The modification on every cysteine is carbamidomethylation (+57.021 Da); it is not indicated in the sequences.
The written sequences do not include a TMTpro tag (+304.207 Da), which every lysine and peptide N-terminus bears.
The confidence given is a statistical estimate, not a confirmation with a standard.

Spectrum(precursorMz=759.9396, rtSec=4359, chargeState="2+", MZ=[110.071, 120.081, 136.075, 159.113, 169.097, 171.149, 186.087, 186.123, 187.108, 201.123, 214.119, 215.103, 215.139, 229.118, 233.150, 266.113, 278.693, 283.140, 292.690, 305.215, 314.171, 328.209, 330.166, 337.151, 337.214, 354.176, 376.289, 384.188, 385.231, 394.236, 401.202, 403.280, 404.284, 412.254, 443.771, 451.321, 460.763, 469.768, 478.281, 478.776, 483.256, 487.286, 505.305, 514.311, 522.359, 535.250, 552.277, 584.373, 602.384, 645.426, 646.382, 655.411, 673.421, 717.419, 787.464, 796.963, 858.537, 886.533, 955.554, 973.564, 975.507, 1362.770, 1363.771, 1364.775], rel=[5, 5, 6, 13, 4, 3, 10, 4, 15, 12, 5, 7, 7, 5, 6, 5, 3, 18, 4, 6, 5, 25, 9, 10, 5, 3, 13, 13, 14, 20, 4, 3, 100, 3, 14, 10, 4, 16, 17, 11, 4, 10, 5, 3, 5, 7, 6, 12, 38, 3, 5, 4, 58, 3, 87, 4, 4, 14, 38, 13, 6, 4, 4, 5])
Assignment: VPTANVSVVDLT [secure, 99%]
Modified residues: only the fixed ones
Molecular formula: C61[13C]7H116N14[15N]2O22
Calculated monoisotopic mass: 1517.8626 Da
Precursor mass error: +1.4 ppm
Bonds covered: 7 of 11
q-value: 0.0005
Source protein: Glyceraldehyde-3-phosphate dehydrogenase (GAPDH, P04406)
Protein positions: 235-246
Taxon: Homo sapiens
Cleavage: one end was not made by the enzyme
Stretches of unproven order: P2-T3, V8-D10, L11-T12
Identified fragments: {"internal VS-CO": 159.113, "internal VS-H2O": 169.097, "internal AN": 186.087, "internal NV-CO": 186.123, "internal VS": 187.108, "internal DL-CO": 201.123, "internal NV": 214.119, "internal VD": 215.103, "y_2-H2O": 215.139, "internal DL": 229.118, "y_2": 233.150, "cleaved tag": 305.215, "internal VVD": 314.171, "y_3-H2O": 330.166, "a_1": 376.289, "internal PTAN": 384.188, "internal SVVD": 401.202, "b_1": 404.284, "internal PTANV": 483.256, "b_3-H2O": 584.373, "b_3": 602.384, "a_4": 645.426, "b_4-H2O": 655.411, "b_4": 673.421, "b_5": 787.464, "a_6": 858.537, "b_6": 886.533, "b_7-H2O": 955.554, "b_7": 973.564}

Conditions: The sample material stems from Homo sapiens. Conditions of this sample: material: cells. Proteins were digested with trypsin. Precursors were fragmented using HCD.